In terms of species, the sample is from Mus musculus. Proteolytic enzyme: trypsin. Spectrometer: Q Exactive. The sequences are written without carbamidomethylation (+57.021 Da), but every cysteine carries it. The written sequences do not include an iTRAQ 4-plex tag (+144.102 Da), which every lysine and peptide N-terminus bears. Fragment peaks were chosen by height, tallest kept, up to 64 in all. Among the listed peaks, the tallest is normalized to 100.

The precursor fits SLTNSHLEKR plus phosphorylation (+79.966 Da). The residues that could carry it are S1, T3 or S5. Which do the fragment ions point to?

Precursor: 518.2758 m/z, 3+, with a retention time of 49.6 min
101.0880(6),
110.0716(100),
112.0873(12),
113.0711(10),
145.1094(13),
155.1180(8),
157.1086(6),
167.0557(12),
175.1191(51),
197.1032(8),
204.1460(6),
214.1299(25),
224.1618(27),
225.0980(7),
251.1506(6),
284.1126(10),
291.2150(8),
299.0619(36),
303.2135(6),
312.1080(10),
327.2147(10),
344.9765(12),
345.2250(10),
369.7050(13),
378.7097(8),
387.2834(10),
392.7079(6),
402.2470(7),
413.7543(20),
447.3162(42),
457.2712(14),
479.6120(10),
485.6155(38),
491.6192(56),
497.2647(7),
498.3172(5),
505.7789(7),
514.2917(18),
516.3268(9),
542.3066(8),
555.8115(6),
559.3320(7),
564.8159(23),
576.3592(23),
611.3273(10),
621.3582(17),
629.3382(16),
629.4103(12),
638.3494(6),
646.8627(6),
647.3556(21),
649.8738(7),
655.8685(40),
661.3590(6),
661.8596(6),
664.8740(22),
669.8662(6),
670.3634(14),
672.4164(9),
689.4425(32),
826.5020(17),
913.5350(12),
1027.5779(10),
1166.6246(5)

Supporting ion data: b1 at 312.1080, y8^2+ at 564.8159 and y9^2+ at 621.3582. Fit: S1, not T3. S1 fits y7^2+ at 514.2917, y8^2+ at 564.8159 and y9^2+ at 621.3582; the alternative, S5, fails to. Site = S1; peptide = S[+79.9663]LTNSHLEKR.

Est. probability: 0.99
Ions assigned:
110.0716	imm. H
175.1191	y1
447.3162	y2
485.6155	precursor-H3PO4^3+
689.4425	y4
224.1618	y2^2+
576.3592	y3
564.8159	y8^2+
413.7543	y5^2+
514.2917	y7^2+
621.3582	y9^2+
826.5020	y5
629.3382	b5-H3PO4
457.2712	y6^2+
145.1094	cleaved tag
112.0873	imm. R-NH3
913.5350	y6
345.2250	y4^2+
284.1126	a1
312.1080	b1
1027.5779	y7
327.2147	b2-H3PO4
672.4164	y4-NH3
542.3066	b4-H3PO4
197.1032	int(SH-CO)
505.7789	y7-NH3^2+
402.2470	int(EK)
559.3320	y3-NH3
225.0980	int(SH)
157.1086	y1-H2O
251.1506	int(HL)
555.8115	y8-H2O^2+